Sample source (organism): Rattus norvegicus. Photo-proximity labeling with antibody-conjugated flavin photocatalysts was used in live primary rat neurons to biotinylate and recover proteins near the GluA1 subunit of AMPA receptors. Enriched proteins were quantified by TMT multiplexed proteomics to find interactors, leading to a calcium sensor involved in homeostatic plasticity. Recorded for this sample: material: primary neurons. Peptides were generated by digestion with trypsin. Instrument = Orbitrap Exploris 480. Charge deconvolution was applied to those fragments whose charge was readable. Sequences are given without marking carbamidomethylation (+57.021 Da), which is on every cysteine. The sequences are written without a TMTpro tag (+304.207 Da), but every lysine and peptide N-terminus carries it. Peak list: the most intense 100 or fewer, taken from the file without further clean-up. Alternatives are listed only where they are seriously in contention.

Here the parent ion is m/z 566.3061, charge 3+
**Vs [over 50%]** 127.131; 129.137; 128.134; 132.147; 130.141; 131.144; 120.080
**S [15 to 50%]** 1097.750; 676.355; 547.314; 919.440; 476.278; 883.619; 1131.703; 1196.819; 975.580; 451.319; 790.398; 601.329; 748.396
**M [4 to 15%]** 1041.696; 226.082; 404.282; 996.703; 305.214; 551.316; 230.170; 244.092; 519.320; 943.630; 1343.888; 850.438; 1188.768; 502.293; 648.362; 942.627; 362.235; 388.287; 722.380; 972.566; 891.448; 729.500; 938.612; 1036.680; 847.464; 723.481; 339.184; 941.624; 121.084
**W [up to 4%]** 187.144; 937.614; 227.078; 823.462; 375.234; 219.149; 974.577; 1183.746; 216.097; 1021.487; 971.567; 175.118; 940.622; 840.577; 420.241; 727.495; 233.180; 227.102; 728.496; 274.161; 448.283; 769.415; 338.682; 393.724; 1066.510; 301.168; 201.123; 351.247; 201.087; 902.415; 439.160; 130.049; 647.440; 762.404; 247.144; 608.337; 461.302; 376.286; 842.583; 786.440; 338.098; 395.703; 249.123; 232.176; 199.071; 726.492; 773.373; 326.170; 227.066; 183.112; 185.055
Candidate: VM[Oxidation]GNQVFPEVTR
Chance of being right: 99%
Other contenders: none in contention
PTMs: oxidation on M2
Chemical formula: C68[13C]7H122N18[15N]2O22S
Bonds covered: 9 of 11
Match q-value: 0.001
Order taken from the database: P8-E9, V10-T11
Interpreted peaks:
immonium F 120.08
immonium F M+1 121.08
tag reporter 127.13
tag reporter 128.13
tag reporter 129.14
tag reporter 130.14
tag reporter 131.14
tag reporter 132.15
y1 175.12
y5^2 301.17
tag ion 305.21
y3 375.23
a1 376.29
b1 404.28
b2 551.32
y5 601.33
b3 608.34
b4 722.38
y6 748.40
b5-64 786.44
y7 847.46
b5 850.44